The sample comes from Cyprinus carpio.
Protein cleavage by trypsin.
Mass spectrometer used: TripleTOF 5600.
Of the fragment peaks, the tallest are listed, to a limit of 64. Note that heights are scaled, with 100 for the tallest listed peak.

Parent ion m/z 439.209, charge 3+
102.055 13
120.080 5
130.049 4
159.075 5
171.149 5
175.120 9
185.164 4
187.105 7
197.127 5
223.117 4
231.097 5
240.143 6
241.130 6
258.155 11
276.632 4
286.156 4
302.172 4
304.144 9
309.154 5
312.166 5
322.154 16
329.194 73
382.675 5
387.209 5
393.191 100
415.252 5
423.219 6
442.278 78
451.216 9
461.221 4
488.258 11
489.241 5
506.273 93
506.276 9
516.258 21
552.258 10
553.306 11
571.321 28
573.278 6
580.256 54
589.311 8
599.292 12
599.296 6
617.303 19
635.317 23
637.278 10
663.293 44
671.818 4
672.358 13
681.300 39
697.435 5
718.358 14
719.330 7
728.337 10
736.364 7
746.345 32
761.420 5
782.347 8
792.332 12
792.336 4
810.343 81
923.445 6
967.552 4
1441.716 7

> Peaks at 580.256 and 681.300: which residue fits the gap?
The gap amounts to 101.044; the matching residue is threonine (T) at residue mass 101.048.

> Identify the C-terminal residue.
R, arginine.

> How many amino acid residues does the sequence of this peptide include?
It has 10 residues.

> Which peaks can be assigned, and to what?
y1 +R = 175.120 | y2 +M(+15.99) = 322.154 | y3 +A = 393.191 | y4 +L = 506.276 | y5 +E = 635.317 | y6 +T = 736.364 | b2 +M(+15.99)R = 304.144 | b3 +F = 451.216 | b4 +E = 580.256 | b5 +T = 681.300 | b6 +E = 810.343 | y2-CH4SO = 258.155 | y3-CH4SO = 329.194 | y4-CH4SO = 442.278 | y5-CH4SO = 571.321 | y5-H2O = 617.303 | y5-H2O^2 = 309.154 | y6-H2O = 718.358 | y6-NH3 = 719.330 | b2-CH4SO = 240.143 | b4-CH4SO = 516.258 | b5-H2O = 663.293 | b6-CH4SO = 746.345 | b6-H2O = 792.336 | a3 = 423.219 | a4 = 552.258 | a6 = 782.347 | internal-ET = 231.097 | imm(E) = 102.055 | imm(F) = 120.080

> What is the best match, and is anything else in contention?
- M(+15.99)RFETELAM(+15.99)R - 99%

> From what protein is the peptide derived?
Keratin, type I cytoskeletal 47 kDa-like (LOC109084359, A0A9Q9ZTI9), residues 221 to 230; the same sequence is also encoded elsewhere (other genes: 4).